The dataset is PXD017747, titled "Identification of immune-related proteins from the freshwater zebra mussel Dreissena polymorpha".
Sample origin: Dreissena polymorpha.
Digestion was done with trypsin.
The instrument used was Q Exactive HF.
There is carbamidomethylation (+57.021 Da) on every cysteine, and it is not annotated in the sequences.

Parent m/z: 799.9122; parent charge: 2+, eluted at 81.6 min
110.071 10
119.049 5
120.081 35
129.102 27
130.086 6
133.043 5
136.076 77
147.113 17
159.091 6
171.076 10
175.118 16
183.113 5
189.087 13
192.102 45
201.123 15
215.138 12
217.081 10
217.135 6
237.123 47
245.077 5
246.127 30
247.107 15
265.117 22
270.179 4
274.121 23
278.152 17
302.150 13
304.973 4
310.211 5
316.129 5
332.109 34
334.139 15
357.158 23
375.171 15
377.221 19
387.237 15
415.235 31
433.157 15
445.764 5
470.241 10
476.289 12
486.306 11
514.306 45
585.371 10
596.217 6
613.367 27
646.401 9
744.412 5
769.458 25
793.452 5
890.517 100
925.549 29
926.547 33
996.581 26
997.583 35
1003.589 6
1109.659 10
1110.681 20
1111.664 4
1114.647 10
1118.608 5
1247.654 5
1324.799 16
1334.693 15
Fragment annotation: imm(F) (120.081), y1-18 (129.102), y1-17 (130.086), imm(Y) (136.076), y1 (147.113), a2 (237.123), b2-18 (247.107), b2 (265.117), int(GLV) (270.179), y2 (278.152), int(PFG) (302.150), int(SED) (332.109), b3-18 (334.139), y3 (377.221), int(IPFG) (415.235), int(TSED) (433.157), y8^2+ (445.764), y4 (476.289), b5 (596.217), int(PFGLVV) (613.367), y6 (646.401), y7 (793.452), y8 (890.517), y9 (1003.589), y10 (1118.608), y11 (1247.654), y12 (1334.693)
Best candidate: YTSEDIPFGLVVMK, probability 99%
Mods: none
Chemical formula: C74H115N15O22S
Error: +2.3 ppm
Explained intensity: 51%
Bonds covered: 11 of 13
Species: Dreissena polymorpha
Order taken from the database: Y1-T2, G9-L10
Likely also present: CITLLAGVPAAEIIR/2 at m/z 798.96, with y1 (175.118), b2 (274.121), b3 (375.171), y7 (769.458), y9 (925.549), y10 (996.581), y11 (1109.659)